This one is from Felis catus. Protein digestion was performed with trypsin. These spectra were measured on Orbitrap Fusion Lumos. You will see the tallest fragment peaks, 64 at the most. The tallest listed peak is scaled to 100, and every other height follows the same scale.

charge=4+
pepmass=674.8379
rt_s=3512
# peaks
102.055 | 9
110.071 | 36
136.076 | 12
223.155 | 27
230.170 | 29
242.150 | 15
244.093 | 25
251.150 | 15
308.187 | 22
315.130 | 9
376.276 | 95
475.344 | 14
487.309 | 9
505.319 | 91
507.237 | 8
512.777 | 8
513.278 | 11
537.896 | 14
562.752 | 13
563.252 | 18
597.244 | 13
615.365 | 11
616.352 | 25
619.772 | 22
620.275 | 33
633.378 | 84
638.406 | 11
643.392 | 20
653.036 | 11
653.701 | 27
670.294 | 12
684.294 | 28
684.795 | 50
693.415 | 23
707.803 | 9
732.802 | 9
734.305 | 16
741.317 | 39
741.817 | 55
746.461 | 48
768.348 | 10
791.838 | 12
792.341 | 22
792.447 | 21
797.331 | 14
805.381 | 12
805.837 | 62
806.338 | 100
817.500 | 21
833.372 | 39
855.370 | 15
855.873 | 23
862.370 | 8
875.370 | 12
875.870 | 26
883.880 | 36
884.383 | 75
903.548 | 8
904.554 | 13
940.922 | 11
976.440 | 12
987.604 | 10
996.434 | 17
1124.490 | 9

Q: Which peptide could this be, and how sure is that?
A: HIDC[+57.0215]AHVYQNENEVGLAIQEK[+229.1629]
Reliability: 99%

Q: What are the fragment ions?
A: [(102.055, "immonium E"), (110.071, "immonium H"), (136.076, "immonium Y"), (223.155, "a2"), (230.170, "whole tag"), (242.150, "internal IQ"), (244.093, "internal NE"), (251.150, "b2"), (308.187, "y3-H2O(2+)"), (376.276, "y1"), (487.309, "y2-H2O"), (505.319, "y2"), (562.752, "b9(2+)"), (597.244, "b5"), (615.365, "y3-H2O"), (616.352, "y3-NH3"), (619.772, "b10(2+)"), (620.275, "b10(2+) iso1"), (633.378, "y3"), (684.294, "b11(2+)"), (732.802, "b12-NH3(2+)"), (734.305, "b6"), (741.317, "b12(2+)"), (741.817, "b12(2+) iso1"), (746.461, "y4"), (797.331, "b13-NH3(2+)"), (805.381, "a7"), (805.837, "b13(2+)"), (806.338, "b13(2+) iso1"), (817.500, "y5"), (833.372, "b7"), (855.370, "b14(2+)"), (855.873, "b14(2+) iso1"), (875.370, "b15-NH3(2+)"), (883.880, "b15(2+)"), (884.383, "b15(2+) iso1"), (987.604, "y7"), (996.434, "b8"), (1124.490, "b9")]

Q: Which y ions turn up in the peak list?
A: y1, y2, y3, y4, y5 and y7.